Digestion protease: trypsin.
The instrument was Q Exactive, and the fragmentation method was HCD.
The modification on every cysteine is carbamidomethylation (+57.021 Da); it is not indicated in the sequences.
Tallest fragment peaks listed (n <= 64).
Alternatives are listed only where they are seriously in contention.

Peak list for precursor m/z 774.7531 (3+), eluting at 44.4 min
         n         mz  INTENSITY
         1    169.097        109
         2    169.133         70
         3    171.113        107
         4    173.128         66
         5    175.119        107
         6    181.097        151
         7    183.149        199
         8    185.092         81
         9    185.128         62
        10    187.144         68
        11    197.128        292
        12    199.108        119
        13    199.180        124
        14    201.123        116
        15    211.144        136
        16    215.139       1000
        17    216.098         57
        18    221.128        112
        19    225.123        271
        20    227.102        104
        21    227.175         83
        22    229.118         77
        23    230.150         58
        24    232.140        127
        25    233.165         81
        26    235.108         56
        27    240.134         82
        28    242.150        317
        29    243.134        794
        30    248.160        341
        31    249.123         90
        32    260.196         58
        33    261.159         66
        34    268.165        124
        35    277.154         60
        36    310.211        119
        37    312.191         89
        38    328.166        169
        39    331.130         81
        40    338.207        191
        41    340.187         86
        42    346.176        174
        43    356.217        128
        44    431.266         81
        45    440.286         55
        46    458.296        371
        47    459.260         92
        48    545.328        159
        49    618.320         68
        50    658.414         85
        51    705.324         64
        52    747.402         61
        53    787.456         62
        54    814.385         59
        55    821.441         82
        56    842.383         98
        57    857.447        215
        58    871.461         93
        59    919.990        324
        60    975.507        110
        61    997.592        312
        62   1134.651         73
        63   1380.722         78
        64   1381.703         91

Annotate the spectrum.
171.113 int. PT-CO, 173.128 int. IS-CO, 181.097 int. PT-H2O, 183.149 int. PI-CO, 185.092 int. SP, 199.108 int. PT, 199.180 int. LI-CO, 201.123 int. IS, 211.144 int. PI, 215.139 a_2, 221.128 int. TF-CO, 225.123 b_2-H2O, 227.175 int. LI, 230.150 y_2-H2O, 233.165 int. FI-CO, 242.150 int. IQ, 243.134 b_2, 248.160 y_2, 249.123 int. TF, 261.159 int. FI, 312.191 int. PLT, 328.166 int. PTF-H2O, 338.207 b_3-H2O, 340.187 int. PIE, 346.176 int. PTF, 356.217 b_3, 440.286 y_4-H2O, 458.296 y_4, 459.260 int. PTFI, 545.328 y_5, 658.414 y_6, 705.324 int. PTFIMD, 747.402 y_13++, 787.456 y_7, 871.461 y_15++, 919.990 y_16++, 975.507 y_17-NH3++, 997.592 y_9, 1134.651 y_10, 1380.722 y_12

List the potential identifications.
- ELIQPTFIMDHPIEISPLTK | 0.99

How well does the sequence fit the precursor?
From the calculated m/z, 774.7520, an error of +1.4 ppm follows.

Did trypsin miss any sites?
The peptide contains none.

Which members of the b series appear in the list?
b2 and b3.